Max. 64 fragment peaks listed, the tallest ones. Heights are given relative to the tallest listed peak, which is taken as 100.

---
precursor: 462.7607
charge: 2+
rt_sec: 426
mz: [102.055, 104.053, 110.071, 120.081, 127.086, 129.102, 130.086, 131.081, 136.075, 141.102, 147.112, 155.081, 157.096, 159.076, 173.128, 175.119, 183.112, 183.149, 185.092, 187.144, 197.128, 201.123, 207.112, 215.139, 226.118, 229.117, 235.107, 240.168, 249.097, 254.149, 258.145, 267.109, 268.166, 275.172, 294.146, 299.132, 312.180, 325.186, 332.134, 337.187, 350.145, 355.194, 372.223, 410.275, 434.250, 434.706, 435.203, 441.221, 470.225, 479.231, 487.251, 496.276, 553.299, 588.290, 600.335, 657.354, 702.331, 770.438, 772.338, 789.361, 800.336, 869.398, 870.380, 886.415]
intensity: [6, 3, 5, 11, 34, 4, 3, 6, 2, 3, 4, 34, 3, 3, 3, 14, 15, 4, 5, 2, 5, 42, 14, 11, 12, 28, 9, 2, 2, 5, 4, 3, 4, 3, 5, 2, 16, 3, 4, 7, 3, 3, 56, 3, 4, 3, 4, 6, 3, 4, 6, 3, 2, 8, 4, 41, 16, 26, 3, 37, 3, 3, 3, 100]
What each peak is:
  147.11 y(1) +K
  275.17 y(2) +Q
  372.22 y(3) +P
  487.25 y(4) +D
  600.34 y(5) +I
  657.35 y(6) +G
  770.44 y(7) +L
  434.25 y(8)^2+ +P
  155.08 b(2) +GP
  268.17 b(3) +L
  325.19 b(4) +G
  553.30 b(6) +ID
  129.10 y(1)-H2O
  130.09 y(1)-NH3
  258.15 y(2)-NH3
  355.19 y(3)-NH3
  470.23 y(4)-NH3
  127.09 a(2)
  240.17 a(3)
  496.28 int PLGID
Plausible peptides:
1) GPLGIDPQK (0.99)
Monoisotopic mass: 923.5076 Da
Error: -0.8 ppm
Share of listed intensity explained: 35%
Precursor neutral mass: 923.507 Da
Order taken from the database: none

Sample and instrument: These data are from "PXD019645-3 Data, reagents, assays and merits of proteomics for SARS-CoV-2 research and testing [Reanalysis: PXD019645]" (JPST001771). The sample: material: cells. enzyme=trypsin. Acquired on Orbitrap Fusion Lumos.